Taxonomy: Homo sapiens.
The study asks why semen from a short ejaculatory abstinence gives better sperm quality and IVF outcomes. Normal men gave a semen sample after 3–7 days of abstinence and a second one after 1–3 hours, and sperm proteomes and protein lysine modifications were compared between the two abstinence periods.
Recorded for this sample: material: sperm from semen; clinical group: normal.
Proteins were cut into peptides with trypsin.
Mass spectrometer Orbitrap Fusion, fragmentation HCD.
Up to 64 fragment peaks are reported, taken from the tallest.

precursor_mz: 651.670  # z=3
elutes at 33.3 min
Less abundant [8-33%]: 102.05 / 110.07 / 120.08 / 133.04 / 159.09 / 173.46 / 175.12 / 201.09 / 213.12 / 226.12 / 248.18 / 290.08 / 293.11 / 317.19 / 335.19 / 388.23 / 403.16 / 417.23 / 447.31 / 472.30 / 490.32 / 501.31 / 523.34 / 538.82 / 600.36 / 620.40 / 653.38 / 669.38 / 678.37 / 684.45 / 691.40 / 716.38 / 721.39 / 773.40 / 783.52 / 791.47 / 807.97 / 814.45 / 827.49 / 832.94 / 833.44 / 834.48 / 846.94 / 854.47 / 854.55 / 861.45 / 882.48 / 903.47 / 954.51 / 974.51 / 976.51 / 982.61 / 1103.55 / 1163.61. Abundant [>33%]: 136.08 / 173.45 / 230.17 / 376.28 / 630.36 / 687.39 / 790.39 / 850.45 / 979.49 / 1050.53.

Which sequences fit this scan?
(tmt)-LEQSYEALC(cam)ELAAAR
Reliability: 99%
Lower-ranked matches: none found

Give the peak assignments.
{"y1": 175.12, "y3": 317.19, "y4": 388.23, "y5": 501.31, "y6": 630.36, "y7": 790.39, "y8": 903.47, "y9": 974.51, "y10": 1103.55, "b2": 472.30, "b3": 600.36, "b4": 687.39, "b5": 850.45, "b6": 979.49, "b7": 1050.53, "b8": 1163.61, "b4-18": 669.38, "internal EA": 201.09, "internal C(cam)E": 290.08, "internal YE": 293.11, "internal LC(cam)E": 403.16, "Imm-E": 102.05, "Imm-C(cam)": 133.04, "Imm-Y": 136.08, "whole tag": 230.17}